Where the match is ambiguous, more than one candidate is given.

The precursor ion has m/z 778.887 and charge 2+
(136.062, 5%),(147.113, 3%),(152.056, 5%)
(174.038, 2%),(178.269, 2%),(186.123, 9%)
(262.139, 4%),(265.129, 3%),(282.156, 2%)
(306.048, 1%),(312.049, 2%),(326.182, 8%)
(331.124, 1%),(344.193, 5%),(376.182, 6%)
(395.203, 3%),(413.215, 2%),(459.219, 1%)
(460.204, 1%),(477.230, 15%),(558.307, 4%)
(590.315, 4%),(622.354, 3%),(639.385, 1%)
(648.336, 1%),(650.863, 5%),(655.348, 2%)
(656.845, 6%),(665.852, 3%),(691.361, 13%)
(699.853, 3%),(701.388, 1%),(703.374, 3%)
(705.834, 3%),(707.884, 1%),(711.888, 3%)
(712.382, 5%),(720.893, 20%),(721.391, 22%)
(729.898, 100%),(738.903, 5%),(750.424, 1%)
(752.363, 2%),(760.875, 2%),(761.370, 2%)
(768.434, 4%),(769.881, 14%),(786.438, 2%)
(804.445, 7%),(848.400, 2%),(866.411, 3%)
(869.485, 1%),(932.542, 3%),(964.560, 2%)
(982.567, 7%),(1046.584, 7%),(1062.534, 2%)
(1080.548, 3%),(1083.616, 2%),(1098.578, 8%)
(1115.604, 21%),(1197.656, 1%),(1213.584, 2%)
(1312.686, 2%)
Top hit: GTGKS(ph)NKITITNDK, firm
Elemental formula: C61H110N19O26P | Calculated mass: 1555.7607 Da | Matched intensity: 72% | Order not fixed by the main ion series: G1-T2, G3-K4
Labelled peaks: 147.11: y1; 186.12: internal GK; 262.14: y2; 326.18: b4-H2O; 331.12: internal TND; 344.19: b4; 376.18: y3; 413.22: b5-H3PO4; 459.22: y4-H2O; 460.20: y4-NH3; 477.23: y4; 558.31: y10-H3PO4 2+; 590.32: y5; 622.35: y11-H3PO4 2+; 650.86: y12-H3PO4 2+; 655.35: b7-H3PO4; 656.85: b13-H3PO4 2+; 691.36: y6; 699.85: y12 2+; 701.39: y13-H3PO4 2+; 705.83: b13 2+; 729.90: precursor-H3PO4 2+; 768.43: b8-H3PO4; 769.88: precursor-H2O 2+; 786.44: y7-H2O; 804.45: y7; 848.40: b8-H2O; 866.41: b8; 869.49: b9-H3PO4; 932.54: y8; 982.57: b10-H3PO4; 1046.58: y9; 1062.53: b10-H2O; 1080.55: b10; 1083.62: b11-H3PO4; 1115.60: y10-H3PO4; 1197.66: b12-H3PO4; 1213.58: y10; 1312.69: b13-H3PO4

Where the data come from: The study covers Saccharomyces cerevisiae and Homo sapiens. Sample details: extract: phosphopeptides (Fe(III)-IMAC enrichment). Instrument used: Orbitrap Fusion Lumos.